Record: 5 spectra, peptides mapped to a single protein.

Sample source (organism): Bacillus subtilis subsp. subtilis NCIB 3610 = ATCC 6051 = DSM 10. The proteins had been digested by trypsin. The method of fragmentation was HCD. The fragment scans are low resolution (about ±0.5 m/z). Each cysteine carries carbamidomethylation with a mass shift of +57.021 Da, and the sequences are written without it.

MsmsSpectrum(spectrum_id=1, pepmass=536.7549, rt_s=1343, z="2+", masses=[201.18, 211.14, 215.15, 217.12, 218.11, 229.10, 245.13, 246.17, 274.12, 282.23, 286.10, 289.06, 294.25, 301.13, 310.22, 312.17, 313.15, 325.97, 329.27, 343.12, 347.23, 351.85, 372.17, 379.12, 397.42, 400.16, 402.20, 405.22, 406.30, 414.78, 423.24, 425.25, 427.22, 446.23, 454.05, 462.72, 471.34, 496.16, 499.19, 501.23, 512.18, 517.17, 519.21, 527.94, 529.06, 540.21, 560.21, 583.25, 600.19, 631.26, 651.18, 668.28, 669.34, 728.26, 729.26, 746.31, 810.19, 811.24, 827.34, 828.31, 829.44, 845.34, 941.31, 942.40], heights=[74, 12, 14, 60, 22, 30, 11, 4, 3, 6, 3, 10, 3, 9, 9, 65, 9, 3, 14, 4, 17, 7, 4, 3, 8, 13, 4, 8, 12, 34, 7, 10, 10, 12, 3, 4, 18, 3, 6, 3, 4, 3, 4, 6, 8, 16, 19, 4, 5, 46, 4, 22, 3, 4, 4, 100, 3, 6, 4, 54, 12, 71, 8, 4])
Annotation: 312.17 y(2) +HR, 427.22 y(3) +D, 540.21 y(4) +L, 668.28 y(5) +Q, 828.31 y(6) +C, 414.78 y(6)++, 471.34 y(7)++ +L, 245.13 b(2) +ML, 405.22 b(3) +C, 811.24 y(6)-NH3, 217.12 a(2), 669.34 y(5) iso1, 829.44 y(6) iso1
Peptide: MLCQLDHR
How sure: near certain

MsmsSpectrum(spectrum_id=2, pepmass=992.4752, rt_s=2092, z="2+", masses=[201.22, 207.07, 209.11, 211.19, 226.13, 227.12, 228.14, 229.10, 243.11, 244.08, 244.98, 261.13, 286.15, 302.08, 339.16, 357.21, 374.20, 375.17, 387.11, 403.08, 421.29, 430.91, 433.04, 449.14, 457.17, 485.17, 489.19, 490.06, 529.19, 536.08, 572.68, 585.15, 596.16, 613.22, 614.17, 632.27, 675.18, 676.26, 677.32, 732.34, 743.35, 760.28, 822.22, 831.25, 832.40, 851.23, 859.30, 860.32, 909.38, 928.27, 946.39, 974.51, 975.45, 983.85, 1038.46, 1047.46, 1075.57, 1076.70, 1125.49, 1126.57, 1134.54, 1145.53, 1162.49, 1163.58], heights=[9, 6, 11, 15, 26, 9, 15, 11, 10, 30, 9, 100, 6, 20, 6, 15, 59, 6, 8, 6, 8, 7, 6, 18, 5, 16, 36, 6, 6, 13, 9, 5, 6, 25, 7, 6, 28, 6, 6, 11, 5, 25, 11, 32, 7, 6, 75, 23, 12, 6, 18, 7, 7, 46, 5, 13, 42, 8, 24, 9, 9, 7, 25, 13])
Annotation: 261.13 y(2) +NK, 374.20 y(3) +L, 489.19 y(4) +D, 675.18 y(6) +GE, 822.22 y(7) +F, 909.38 y(8) +S, 1038.46 y(9) +E, 1125.49 y(10) +S, 228.14 b(2) +AR, 357.21 b(3) +E, 485.17 b(4) +Q, 613.22 b(5) +Q, 760.28 b(6) +F, 859.30 b(7) +V, 946.39 b(8) +S, 1075.57 b(9) +E, 1162.49 b(10) +S, 243.11 y(2)-H2O, 244.08 y(2)-NH3, 211.19 b(2)-NH3, 339.16 b(3)-H2O, 596.16 b(5)-NH3, 743.35 b(6)-NH3, 1145.53 b(10)-NH3, 457.17 a(4), 732.34 a(6), 1047.46 a(9), 375.17 y(3) iso1, 490.06 y(4) iso1, 614.17 b(5) iso1, 676.26 y(6) iso1, 860.32 b(7) iso1, 1076.70 b(9) iso1, 1126.57 y(10) iso1, 1163.58 b(10) iso1
Peptide: AREQQFVSESFGEDLNK
How sure: near certain

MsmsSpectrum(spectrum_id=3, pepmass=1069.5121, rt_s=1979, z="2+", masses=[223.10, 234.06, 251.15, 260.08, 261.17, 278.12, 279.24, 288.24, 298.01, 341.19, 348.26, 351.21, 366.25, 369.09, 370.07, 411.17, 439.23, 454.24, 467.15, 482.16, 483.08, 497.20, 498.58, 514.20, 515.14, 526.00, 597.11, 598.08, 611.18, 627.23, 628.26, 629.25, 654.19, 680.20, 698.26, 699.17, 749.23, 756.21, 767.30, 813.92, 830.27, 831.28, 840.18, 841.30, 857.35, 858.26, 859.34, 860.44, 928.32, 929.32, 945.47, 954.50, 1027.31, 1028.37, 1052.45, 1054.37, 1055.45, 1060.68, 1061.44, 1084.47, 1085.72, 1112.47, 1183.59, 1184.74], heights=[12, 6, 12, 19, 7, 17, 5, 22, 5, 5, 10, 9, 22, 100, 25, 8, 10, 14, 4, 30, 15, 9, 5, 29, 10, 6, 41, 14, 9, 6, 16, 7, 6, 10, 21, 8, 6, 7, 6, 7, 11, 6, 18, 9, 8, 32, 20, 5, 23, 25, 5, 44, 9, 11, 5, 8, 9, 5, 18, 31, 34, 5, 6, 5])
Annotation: 288.24 y(2) +LR, 514.20 y(4) +PE, 628.26 y(5) +N, 756.21 y(6) +Q, 857.35 y(7) +T, 928.32 y(8) +A, 1084.47 y(10) +GV, 1183.59 y(11) +V, 369.09 b(3) +ACH, 482.16 b(4) +L, 597.11 b(5) +D, 698.26 b(6) +T, 858.26 b(7) +C, 1054.37 b(9) +PV, 497.20 y(4)-NH3, 611.18 y(5)-NH3, 351.21 b(3)-H2O, 680.20 b(6)-H2O, 840.18 b(7)-H2O, 341.19 a(3), 454.24 a(4), 830.27 a(7), 1060.68 p-H2O++, 370.07 b(3) iso1, 515.14 y(4) iso1, 598.08 b(5) iso1, 629.25 y(5) iso1, 699.17 b(6) iso1, 841.30 b(7)-H2O iso1, 859.34 b(7) iso1, 1184.74 y(11) iso1
Peptide: ACHLDTCPVGVATQNPELR
How sure: near certain

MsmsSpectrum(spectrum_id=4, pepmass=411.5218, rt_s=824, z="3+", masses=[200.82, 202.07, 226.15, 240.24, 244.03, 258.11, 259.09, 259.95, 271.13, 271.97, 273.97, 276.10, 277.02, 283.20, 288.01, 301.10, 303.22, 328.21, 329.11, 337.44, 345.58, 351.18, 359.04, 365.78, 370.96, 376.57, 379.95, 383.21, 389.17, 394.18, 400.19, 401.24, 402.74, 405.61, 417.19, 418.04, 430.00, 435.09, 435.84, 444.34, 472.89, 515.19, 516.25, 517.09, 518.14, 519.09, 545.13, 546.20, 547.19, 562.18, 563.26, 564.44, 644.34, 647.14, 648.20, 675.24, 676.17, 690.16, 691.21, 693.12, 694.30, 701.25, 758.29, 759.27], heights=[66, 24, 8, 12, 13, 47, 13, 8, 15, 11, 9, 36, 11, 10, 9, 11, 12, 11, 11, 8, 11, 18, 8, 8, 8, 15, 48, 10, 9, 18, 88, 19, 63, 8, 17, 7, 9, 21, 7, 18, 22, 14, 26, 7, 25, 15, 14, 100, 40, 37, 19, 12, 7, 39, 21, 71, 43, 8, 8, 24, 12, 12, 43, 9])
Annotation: 303.22 y(2) +KR, 400.19 y(3) +P, 200.82 y(3)++, 515.19 y(4) +D, 644.34 y(5) +E, 701.25 y(6) +G, 758.29 y(7) +G, 379.95 y(7)++, 444.34 y(8)++ +E, 472.89 y(9)++ +G, 516.25 y(10)++ +S, 202.07 b(2) +SN, 417.19 b(9)++, 271.13 b(3)-H2O, 405.61 p-H2O+++, 401.24 y(3) iso1, 759.27 y(7) iso1
Peptide: SNSGEGGEDPKR
How sure: near certain

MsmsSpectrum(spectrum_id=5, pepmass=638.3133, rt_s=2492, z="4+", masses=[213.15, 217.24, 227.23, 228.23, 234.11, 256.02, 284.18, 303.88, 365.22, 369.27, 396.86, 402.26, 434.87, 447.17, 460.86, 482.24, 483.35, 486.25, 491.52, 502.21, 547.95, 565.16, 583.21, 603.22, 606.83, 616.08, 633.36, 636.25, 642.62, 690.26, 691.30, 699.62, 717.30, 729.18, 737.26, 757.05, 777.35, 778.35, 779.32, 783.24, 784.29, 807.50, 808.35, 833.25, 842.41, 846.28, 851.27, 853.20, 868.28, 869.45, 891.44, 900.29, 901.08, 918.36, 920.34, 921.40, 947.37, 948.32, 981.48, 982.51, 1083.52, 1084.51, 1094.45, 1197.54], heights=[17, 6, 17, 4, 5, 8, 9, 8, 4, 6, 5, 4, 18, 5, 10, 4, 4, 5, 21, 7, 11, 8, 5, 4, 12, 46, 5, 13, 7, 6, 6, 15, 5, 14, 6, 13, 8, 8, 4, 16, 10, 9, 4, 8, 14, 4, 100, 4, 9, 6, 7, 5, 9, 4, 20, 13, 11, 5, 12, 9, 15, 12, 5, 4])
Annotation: 234.11 y(2) +SK, 365.22 y(3) +M, 502.21 y(4) +H, 603.22 y(5) +T, 717.30 y(6) +N, 846.28 y(7) +E, 947.37 y(8) +T, 616.08 y(10)++ +PW, 729.18 y(12)++ +PE, 842.41 y(14)++ +LI, 303.88 b(6)++, 737.26 b(7) +M, 369.27 b(7)++, 868.28 b(8) +M, 434.87 b(8)++, 981.48 b(9) +L, 491.52 b(9)++, 1094.45 b(10) +I, 547.95 b(10)++, 853.20 b(15)++, 851.27 b(8)-NH3, 869.45 b(8) iso1, 948.32 y(8) iso1, 982.51 b(9) iso1
Peptide: KPAHTAMMLIPEPWTENTHMSK
How sure: near certain

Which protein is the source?
Glutamate synthase [NADPH] large chain (gltA, P39812).